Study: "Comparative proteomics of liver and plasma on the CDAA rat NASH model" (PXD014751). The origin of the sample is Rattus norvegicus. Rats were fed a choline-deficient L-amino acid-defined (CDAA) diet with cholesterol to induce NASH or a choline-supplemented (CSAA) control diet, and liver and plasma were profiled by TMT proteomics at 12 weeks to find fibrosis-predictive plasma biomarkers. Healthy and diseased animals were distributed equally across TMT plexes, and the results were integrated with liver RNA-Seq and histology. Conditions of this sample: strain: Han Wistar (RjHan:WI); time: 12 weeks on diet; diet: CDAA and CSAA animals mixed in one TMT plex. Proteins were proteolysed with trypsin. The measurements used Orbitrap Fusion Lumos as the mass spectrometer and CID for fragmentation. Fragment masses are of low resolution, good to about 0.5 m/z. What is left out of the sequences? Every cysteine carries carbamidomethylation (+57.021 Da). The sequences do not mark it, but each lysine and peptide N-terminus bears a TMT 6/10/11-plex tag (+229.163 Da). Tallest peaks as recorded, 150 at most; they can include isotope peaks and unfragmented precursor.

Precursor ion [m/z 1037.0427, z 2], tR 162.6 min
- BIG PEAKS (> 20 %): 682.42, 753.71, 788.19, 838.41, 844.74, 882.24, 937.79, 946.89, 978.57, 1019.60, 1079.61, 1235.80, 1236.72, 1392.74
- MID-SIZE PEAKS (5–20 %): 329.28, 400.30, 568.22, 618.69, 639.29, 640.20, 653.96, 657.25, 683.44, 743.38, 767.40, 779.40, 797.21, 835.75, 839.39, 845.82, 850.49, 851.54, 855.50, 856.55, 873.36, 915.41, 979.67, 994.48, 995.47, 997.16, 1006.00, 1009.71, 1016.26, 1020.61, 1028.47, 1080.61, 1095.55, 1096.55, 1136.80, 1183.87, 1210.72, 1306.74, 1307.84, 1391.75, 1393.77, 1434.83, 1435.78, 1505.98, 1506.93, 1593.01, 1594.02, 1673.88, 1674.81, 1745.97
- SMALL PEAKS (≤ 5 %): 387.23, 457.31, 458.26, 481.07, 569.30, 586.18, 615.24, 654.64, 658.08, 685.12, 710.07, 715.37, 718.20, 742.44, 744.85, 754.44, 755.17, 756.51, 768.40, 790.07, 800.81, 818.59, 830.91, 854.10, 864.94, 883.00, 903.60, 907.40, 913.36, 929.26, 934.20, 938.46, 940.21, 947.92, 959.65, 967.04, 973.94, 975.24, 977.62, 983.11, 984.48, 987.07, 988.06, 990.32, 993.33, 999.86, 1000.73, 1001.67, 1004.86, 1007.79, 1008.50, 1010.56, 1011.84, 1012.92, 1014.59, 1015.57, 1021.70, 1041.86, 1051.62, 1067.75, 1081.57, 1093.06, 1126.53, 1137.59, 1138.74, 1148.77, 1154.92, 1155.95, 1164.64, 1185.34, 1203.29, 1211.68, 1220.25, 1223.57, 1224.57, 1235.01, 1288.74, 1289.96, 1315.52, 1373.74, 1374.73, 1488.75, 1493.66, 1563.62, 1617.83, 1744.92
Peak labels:
| m/z | ion |
|---|---|
| 1235.80 | b11 |
| 682.42 | b5 |
| 1236.72 | b11 isotope |
| 838.41 | y8 |
| 978.57 | b8 |
| 1079.61 | b9 |
| 1506.93 | b14 isotope |
| 1505.98 | b14 |
| 1391.75 | y14 |
| 1434.83 | b13 |
| 683.44 | b5 isotope |
| 1306.74 | b12 |
| 979.67 | b8 isotope |
| 1307.84 | b12 isotope |
| 1095.55 | y11 |
| 850.49 | b7 |
| 839.39 | y8 isotope |
| 400.30 | b2 |
| 767.40 | y7 |
| 1080.61 | b9 isotope |
| 568.22 | y5 |
| 994.48 | y10 |
| 329.28 | b1 |
| 1673.88 | y17 |
| 851.54 | b7 isotope |
| 1593.01 | b15 |
| 1745.97 | b17-NH3 |
| 779.40 | b6 |
| 1136.80 | b10 |
| 639.29 | y6 |
| 1223.57 | y12 |
| 1224.57 | y12 isotope |
| 1374.73 | y14-NH3 |
| 1373.74 | y14-H2O |
| 768.40 | y7 isotope |
| 457.31 | b3 |
| 1288.74 | b12-H2O |
| 569.30 | y5 isotope |
Leading candidate: VAGPQPAQTGVAQASLGEY
Probability correct: 0.99
Molecular formula: C88[13C]4H146N23[15N]O30
Theoretical neutral mass: 2072.0741 Da
Error: -1.6 ppm
Measured neutral mass: 2072.071 Da
Specificity: one end was not made by the enzyme